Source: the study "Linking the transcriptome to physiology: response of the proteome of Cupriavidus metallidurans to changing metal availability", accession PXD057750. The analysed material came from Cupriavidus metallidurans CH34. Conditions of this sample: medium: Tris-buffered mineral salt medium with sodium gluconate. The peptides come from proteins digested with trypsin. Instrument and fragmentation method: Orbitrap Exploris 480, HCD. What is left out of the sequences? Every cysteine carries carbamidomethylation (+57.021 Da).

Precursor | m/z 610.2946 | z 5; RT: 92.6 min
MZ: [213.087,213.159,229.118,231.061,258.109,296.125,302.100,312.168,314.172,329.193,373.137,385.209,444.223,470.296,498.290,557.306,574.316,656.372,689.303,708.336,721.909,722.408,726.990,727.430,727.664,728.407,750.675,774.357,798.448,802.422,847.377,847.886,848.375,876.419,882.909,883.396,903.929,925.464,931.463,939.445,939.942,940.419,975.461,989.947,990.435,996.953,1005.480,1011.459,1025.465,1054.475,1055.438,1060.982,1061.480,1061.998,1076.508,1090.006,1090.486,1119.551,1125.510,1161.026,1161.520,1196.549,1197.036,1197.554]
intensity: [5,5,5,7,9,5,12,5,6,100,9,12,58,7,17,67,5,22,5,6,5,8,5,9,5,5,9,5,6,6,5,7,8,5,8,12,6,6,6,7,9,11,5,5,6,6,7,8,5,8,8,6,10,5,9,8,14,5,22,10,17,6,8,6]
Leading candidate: AADDALFMHCLPAHRGEEVEAAVIDGPR
Match probability: 0.90
Could also be: -
Modifications: only the fixed ones
Elemental formula: C130H203N39O42S2
Calculated mass: 3046.4389 Da
Precursor mass error: -0.8 ppm
Matched intensity: 58%
Bonds covered: 10 of 27
Protein: Ornithine carbamoyltransferase (argF, Q1LJA1)
Position in protein: 254-281
What each peak is: y3+ +GPR at 329.193, y4+ +D at 444.223, y5+ +I at 557.306, y6+ +V at 656.372, y8+ +AA at 798.448, b3+ +AAD at 258.109, b4+ +D at 373.137, b18++ at 1011.459, b19++ +V at 1060.982, b20++ +E at 1125.510, b20+++ at 750.675, b21++ +A at 1161.026, b21+++ at 774.357, b22++ +A at 1196.549, y3-NH3+ at 312.168, int VI at 213.159, int EV at 229.118, int DD at 231.061, int ADD at 302.100, int VIDG at 385.209, b19++ isotope at 1061.480, b21++ isotope at 1161.520